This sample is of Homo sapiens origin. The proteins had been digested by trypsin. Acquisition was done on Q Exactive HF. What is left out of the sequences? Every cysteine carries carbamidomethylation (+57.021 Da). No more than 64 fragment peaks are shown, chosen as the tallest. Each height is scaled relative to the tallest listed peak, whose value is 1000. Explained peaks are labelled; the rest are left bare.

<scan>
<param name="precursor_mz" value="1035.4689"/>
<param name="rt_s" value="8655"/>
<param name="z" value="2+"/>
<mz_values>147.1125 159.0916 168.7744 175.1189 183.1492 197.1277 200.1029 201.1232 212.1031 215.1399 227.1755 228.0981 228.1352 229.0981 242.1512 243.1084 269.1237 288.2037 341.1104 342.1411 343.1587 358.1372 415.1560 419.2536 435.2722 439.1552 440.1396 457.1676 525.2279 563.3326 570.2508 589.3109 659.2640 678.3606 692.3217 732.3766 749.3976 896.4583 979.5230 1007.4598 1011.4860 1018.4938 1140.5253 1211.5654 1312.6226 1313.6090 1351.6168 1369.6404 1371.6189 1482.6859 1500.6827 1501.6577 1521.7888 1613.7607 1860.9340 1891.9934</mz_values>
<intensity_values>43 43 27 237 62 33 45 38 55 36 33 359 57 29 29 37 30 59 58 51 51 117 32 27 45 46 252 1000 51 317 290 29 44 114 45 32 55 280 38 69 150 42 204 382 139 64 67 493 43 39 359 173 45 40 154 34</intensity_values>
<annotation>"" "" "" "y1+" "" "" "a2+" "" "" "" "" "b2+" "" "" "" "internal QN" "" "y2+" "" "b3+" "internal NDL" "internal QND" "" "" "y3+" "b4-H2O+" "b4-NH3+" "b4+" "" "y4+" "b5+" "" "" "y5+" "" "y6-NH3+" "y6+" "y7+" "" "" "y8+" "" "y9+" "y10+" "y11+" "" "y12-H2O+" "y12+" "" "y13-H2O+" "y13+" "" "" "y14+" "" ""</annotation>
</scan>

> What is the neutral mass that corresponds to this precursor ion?
Applying (m/z − 1.00728) × 2 yields 2068.923 Da.

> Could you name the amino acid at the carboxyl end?
That is arginine (R).

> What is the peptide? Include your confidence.
(+42.01)-GQNDLMGTAEDFADQFLR
Est. probability: 0.99
Also possible: none

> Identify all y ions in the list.
y1, y2, y3, y4, y5, y6, y7, y8, y9, y10, y11, y12, y13 and y14.

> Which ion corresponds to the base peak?
The signal at m/z 457.1676 corresponds to b4+, namely the first 4 residues (GQND), charge 1+.

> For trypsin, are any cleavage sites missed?
None present.